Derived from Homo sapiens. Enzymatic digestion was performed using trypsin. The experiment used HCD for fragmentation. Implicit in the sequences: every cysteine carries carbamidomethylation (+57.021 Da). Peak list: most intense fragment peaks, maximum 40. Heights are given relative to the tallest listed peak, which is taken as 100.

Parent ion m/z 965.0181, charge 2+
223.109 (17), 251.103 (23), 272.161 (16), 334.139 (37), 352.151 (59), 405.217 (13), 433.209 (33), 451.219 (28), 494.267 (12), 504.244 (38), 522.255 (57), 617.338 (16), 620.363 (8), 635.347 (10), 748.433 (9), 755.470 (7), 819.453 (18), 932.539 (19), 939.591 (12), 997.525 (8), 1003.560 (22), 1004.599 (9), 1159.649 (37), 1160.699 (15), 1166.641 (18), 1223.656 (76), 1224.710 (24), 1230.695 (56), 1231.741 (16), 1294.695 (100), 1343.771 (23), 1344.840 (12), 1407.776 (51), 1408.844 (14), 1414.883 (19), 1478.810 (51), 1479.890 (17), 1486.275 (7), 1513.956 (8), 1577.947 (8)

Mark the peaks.
223.109 a2 | 251.103 b2 | 272.161 internal TVA | 334.139 b3-H2O | 352.151 b3 | 405.217 internal IAGY | 433.209 b4-H2O | 451.219 b4 | 504.244 b5-H2O | 522.255 b5 | 617.338 b6-H2O | 620.363 y5 | 635.347 b6 | 819.453 y7 | 932.539 y8 | 1003.560 y9 | 1166.641 y10 | 1223.656 y11 | 1230.695 y12-CH4SO | 1294.695 y12 | 1343.771 y13-CH4SO | 1407.776 y13 | 1478.810 y14

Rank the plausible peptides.
SYTVAIAGYALAQM[Oxidation]GRLK (near certain, 99%)

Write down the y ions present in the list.
y5, y7, y8, y9, y10, y11, y12, y13 and y14.

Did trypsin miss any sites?
1, located after R16.

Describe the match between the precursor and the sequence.
Computed m/z 965.0168, giving +1.4 ppm error.

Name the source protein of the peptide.
Complement C3 (C3, P01024), residues 1186 to 1203.